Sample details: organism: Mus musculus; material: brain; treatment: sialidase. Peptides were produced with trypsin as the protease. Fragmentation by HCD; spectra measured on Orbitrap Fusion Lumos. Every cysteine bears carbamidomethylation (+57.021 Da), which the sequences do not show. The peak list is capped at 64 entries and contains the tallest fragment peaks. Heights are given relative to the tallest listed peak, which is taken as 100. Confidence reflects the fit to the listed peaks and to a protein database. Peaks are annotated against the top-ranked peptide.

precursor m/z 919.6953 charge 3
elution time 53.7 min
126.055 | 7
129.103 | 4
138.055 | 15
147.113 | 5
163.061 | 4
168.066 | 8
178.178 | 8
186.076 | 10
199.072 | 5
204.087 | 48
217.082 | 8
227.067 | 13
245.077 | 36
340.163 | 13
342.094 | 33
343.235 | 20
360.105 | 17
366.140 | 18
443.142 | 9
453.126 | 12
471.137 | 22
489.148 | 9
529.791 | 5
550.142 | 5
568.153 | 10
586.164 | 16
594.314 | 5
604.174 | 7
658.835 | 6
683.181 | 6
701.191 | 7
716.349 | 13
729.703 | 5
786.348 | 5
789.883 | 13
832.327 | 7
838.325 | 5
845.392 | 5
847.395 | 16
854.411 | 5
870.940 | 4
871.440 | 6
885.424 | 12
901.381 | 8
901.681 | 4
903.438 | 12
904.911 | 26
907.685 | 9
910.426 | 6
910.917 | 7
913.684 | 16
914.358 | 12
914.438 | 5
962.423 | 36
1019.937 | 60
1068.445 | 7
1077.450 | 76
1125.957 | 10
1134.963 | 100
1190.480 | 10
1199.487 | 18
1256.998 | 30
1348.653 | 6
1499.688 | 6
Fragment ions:
- y1+ +K, 147.11
- y3+ +PV, 343.24
- y9++, 529.79
- y10++ +E, 594.31
- y11++ +E, 658.84
- y12++ +D, 716.35
- y13++ +F, 789.88
- y14++ +D, 847.40
- y15++ +D, 904.91
- y16++ +D, 962.42
- y17++ +D, 1019.94
- y18++ +D, 1077.45
- y19++ +D, 1134.96
- y20++ +E, 1199.49
- y21++ +D, 1257.00
- b2+ +ED, 245.08
- b3+ +D, 360.11
- b4+ +E, 489.15
- b5+ +D, 604.17
- y1-H2O+, 129.10
- y18-H2O++, 1068.45
- y19-H2O++, 1125.96
- y20-H2O++, 1190.48
- b2-H2O+, 227.07
- b3-H2O+, 342.09
- b4-H2O+, 471.14
- b5-H2O+, 586.16
- b6-H2O+, 701.19
- a2+, 217.08
- parent-H2O+++, 913.68
Top candidate: EDDEDDDDDDFDEEETEEKVPVK
Conf.: 99%
Other possibilities: none found
PTMs: none | Theoretical neutral mass: 2756.0468 Da | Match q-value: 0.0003 | From protein: Nucleophosmin (Npm1, Q61937) | Location: 170-192 | Organism: Mus musculus | Specificity: one end was not made by the enzyme | Order not fixed by the main ion series: E1-D2, E15-V20, P21-V22